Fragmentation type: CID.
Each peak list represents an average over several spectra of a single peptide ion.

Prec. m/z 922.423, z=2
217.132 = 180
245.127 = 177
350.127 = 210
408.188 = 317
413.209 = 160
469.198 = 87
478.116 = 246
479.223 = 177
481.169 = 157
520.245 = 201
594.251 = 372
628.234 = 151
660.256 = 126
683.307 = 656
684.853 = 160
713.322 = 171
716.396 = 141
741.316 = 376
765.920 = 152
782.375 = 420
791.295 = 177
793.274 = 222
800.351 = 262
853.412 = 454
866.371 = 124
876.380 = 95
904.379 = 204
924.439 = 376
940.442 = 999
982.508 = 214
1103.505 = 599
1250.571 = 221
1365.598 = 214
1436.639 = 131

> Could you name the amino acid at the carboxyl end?
R, that is, arginine.

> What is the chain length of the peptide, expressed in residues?
15 amino acid residues.

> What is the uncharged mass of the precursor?
From (m/z − 1.00728) × 2 we get 1842.831 Da.

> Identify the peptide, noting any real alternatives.
IMYADFYSAVYDMVR
Estimated confidence: 99%
Competing matches: none found

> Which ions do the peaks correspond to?
y4 520.245
y5 683.307
y6 782.375
y7 853.412
y8 940.442
y9 1103.505
y10 1250.571
y11 1365.598
y12 1436.639
y13++ 800.351
b2 245.127
b3 408.188
b4 479.223
b5 594.251
b6 741.316
b7 904.379
a2 217.132
a6 713.322
a7 876.380
int. YAD 350.127
int. FYSA 469.198
int. MYAD 481.169

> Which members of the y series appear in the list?
y4, y5, y6, y7, y8, y9, y10, y11, y12 and y13.

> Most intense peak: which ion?
The peak at m/z 940.442 belongs to y8, i.e. the last 8 residues (SAVYDMVR), charge 1+.

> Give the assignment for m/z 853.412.
Identity of m/z 853.412: y7 - the last 7 residues (AVYDMVR), charge 1+.